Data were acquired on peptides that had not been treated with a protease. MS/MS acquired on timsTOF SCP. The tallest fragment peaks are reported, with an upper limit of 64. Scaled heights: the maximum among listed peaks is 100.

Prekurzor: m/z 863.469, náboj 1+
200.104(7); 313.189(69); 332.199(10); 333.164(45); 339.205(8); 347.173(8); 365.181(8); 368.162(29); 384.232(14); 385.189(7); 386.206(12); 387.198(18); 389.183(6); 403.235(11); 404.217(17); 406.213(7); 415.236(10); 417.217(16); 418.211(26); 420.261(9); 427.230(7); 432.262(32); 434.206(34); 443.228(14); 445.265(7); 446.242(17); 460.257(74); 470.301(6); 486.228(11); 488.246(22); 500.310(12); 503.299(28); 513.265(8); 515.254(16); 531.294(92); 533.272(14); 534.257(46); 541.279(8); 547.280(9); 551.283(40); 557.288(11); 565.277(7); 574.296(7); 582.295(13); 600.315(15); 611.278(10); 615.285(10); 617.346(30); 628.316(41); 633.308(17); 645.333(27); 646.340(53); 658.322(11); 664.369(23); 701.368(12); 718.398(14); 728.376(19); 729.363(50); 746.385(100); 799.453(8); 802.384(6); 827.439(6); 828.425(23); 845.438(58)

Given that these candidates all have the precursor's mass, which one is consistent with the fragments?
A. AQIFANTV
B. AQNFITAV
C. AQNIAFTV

A.

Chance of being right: 0.99
Labelled peaks: 200.104 is b2; 313.189 is b3; 332.199 is int(IFA); 386.206 is y4-H2O; 404.217 is y4; 432.262 is a4; 434.206 is int(FANT); 443.228 is b4-NH3; 446.242 is int(IFAN); 460.257 is b4; 503.299 is a5; 531.294 is b5; 533.272 is y5-H2O; 534.257 is y5-NH3; 551.283 is y5; 617.346 is a6; 628.316 is b6-NH3; 645.333 is b6; 664.369 is y6; 718.398 is a7; 728.376 is b7-H2O; 729.363 is b7-NH3; 746.385 is b7